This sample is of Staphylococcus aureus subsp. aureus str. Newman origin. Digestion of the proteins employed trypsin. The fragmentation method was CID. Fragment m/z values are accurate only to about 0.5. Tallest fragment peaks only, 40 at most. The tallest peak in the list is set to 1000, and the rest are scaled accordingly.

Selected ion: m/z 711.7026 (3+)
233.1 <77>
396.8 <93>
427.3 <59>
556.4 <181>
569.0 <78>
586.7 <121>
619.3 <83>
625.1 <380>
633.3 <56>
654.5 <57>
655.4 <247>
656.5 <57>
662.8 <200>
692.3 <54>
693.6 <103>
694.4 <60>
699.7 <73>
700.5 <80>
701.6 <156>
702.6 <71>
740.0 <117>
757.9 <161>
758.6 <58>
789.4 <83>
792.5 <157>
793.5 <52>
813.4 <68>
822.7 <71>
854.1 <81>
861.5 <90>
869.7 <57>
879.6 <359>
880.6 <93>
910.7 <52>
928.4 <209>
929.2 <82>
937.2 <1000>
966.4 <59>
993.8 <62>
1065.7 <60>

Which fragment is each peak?
427.3 y3
556.4 y4
655.4 y5
792.5 y6
396.8 y6^2
1065.7 y9
569.0 y10^2
633.3 y11^2
701.6 y12^2
757.9 y13^2
822.7 y14^2
586.7 y15^3
937.2 y16^2
625.1 y16^3
993.8 y17^2
619.3 b5
740.0 b13^2
789.4 b14^2
854.1 b15^2
910.7 b16^2
861.5 y7-H2O
879.6 y7 or y15^2
656.5 y5+i
793.5 y6+i

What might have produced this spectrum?
FIDNELK(+8)EASVSHVEIER(+10), very strong, 99%

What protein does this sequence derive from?
Small ribosomal subunit protein uS3 (rpsC, A6QJ86), residues 41 to 58.

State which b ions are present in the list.
b5, b13, b14, b15 and b16.

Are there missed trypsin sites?
None.